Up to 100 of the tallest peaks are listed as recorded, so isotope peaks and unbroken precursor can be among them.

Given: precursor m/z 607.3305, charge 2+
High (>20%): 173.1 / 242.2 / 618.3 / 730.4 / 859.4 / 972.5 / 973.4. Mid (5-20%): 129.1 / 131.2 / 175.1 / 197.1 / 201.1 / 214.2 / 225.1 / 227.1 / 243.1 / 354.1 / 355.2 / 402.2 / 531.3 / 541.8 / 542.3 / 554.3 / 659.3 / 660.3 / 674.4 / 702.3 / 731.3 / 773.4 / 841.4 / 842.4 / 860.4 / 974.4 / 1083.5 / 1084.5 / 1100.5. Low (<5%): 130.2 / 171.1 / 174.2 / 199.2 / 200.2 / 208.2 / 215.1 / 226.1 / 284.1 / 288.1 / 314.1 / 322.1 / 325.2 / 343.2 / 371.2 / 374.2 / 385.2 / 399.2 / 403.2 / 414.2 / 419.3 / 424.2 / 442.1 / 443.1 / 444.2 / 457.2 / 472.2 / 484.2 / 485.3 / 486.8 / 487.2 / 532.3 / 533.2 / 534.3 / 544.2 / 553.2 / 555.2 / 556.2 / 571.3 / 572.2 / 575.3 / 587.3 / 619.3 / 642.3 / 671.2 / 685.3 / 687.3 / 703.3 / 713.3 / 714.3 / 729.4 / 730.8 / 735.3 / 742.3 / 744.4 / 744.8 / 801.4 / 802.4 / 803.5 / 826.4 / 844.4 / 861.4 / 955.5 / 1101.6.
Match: IQLEAQENIR (confidence 99%)
PTMs: none; Formula: C51H88N16O18; Calculated monoisotopic mass: 1212.6463 Da; Precursor error: +0.2 ppm; Explained intensity: 55%; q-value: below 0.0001; Protein: Peptidase C14, caspase catalytic subunit p20 (Tery_1841, Q114H7); Neutral mass: 1212.646 Da
Marked peaks: 175.1 y1 | 214.2 a2 | 225.1 b2-NH3 | 242.2 b2 | 288.1 y2 | 355.2 b3 | 385.2 y3-NH3 | 402.2 y3 | 403.2 y3 M+1 | 484.2 b4 | 531.3 y4 | 532.3 y4 M+1 | 541.8 y9-H2O^2+ | 642.3 y5-NH3 | 659.3 y5 | 660.3 y5 M+1 | 730.4 y6 | 841.4 y7-H2O | 859.4 y7 | 860.4 y7 M+1 | 955.5 y8-NH3 | 972.5 y8 | 973.4 y8 M+1 | 1083.5 y9-NH3 | 1084.5 y9-NH3 M+1 | 1100.5 y9 | 1101.6 y9 M+1

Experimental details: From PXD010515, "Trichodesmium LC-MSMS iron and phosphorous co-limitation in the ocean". The sample was sourced from Trichodesmium erythraeum IMS101. The sample: strain: IMS101. Digestion was done with trypsin. The mass spectrometer was Orbitrap Fusion. Fragments were measured at unit resolution, so match them within 0.5 m/z.